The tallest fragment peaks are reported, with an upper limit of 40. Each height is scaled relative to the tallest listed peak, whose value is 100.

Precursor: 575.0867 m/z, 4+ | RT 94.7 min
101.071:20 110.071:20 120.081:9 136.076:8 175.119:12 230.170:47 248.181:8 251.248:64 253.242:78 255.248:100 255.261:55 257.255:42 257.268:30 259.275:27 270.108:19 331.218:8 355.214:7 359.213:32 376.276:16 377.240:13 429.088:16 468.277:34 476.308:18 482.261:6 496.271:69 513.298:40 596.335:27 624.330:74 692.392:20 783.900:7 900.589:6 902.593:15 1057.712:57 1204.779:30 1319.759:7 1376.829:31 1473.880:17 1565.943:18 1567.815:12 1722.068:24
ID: [TMT6plex]-EHQISPGDFPNLK[TMT6plex]K[TMT6plex] - 0.99
PTMs: a TMT 6/10/11-plex tag on the N-terminus, a TMT 6/10/11-plex tag on K13 and a TMT 6/10/11-plex tag on K14
Species: Cyprinodon variegatus
Observed mass: 2296.318 Da
Residues whose order the peaks leave open: I4-S5, G7-D8, P10-K13
Ions assigned:
mz,ion
101.071,immonium Q
110.071,immonium H
120.081,immonium F
230.170,whole tag
270.108,int PGD
331.218,a1
359.213,b1
376.276,y1
468.277,a2
496.271,b2
596.335,a3
624.330,b3
1057.712,y5
1204.779,y6
1376.829,y8
1473.880,y9

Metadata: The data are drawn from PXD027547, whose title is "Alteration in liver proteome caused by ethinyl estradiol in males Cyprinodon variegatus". Taxonomy: Cyprinodon variegatus. Experimental condition: run type: fraction series; material: liver; sex: male; TMT mix: 5 ethinyl estradiol 100 ng/L pools and 5 solvent control (DMSO) pools; time: 7 days exposure. Enzyme used for proteolysis: trypsin. The experiment used LTQ Orbitrap Elite as its mass spectrometer.